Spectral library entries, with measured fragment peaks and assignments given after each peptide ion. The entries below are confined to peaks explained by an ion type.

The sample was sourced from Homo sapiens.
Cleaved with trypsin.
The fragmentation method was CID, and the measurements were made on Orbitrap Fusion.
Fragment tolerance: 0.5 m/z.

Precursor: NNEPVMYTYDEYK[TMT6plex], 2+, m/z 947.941
358.1	18	b3+
376.2	20	y1+
537.3	8	b5-NH3+
539.3	18	y2+
554.1	10	b5+
668.3	28	y3+
685.3	16	b6+
769.3	51	y10++
783.4	20	y4+
831.3	13	b7-NH3+
833.9	17	y11++
848.3	22	b7+
932.4	16	b8-NH3+
939.0	24	p-H2O++
1047.5	60	y6+
1112.4	12	b9+
1210.5	61	y7+
1211.4	10	y7+ isotope
1227.4	8	b10+
1341.6	36	y8+
1356.5	10	b11+
1519.6	20	b12+
1537.7	100	y10+
1538.7	10	y10+ isotope
Certainty: 0.99

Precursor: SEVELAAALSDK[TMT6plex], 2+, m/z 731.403
376.2	30	y1+
377.2	9	y1+ isotope
473.2	12	y2-H2O+
491.2	48	y2+
540.3	11	b5-H2O+
558.2	11	b5+
560.2	12	y3-H2O+
578.3	100	y3+
579.3	10	y3+ isotope
629.3	15	b6+
682.4	13	b7-H2O+
691.4	53	y4+
692.5	9	y4+ isotope
700.2	29	b7+
722.4	48	p-H2O++
744.4	10	y5-H2O+
762.4	36	y5+
771.4	48	b8+
772.6	9	b8+ isotope
833.5	23	y6+
884.4	87	b9+
885.3	10	b9+ isotope
904.5	16	y7+
971.5	61	b10+
1017.6	10	y8+
1086.4	11	b11+
Certainty: 0.99

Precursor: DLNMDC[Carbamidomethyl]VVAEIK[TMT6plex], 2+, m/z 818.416
376.2	80	y1+
489.3	67	y2+
589.3	16	b5+
618.4	52	y3+
689.4	71	y4+
749.2	19	b6+
788.5	50	y5+
789.3	19	y5+ isotope
809.6	36	p-H2O++
831.2	25	b7-NH3+
848.4	20	b7+
930.3	35	b8-NH3+
947.4	40	b8+
1001.3	17	b9-NH3+
1018.4	37	b9+
1047.5	23	y7+
1147.4	65	b10+
1162.6	19	y8+
1260.5	100	b11+
1261.5	18	b11+ isotope
1293.6	16	y9+
Certainty: 0.99

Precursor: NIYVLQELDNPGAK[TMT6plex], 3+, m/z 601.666
200.0	22	a2+
228.2	24	b2+
301.1	72	y4++
358.2	20	y1-H2O+ or y5++
376.2	69	y1+
377.3	14	y1+ isotope
391.1	24	b3+
447.2	31	y2+
472.3	38	y7++
486.3	10	y3-H2O+
490.2	34	b4+
491.3	11	b4+ isotope
504.3	40	y3+
505.3	11	y3+ isotope
536.8	45	y8++
583.3	13	y4-H2O+
595.7	17	p-H2O+++
657.3	30	y10++
678.8	30	b12++
706.9	29	y11++
713.3	13	b6-H2O+
714.5	55	b13++
731.5	27	b6+
732.4	10	b6+ isotope
788.6	100	y12++
860.4	22	b7+
973.6	19	b8+
1088.6	16	b9+
1202.6	31	b10+
1203.5	22	b10+ isotope
Certainty: 0.99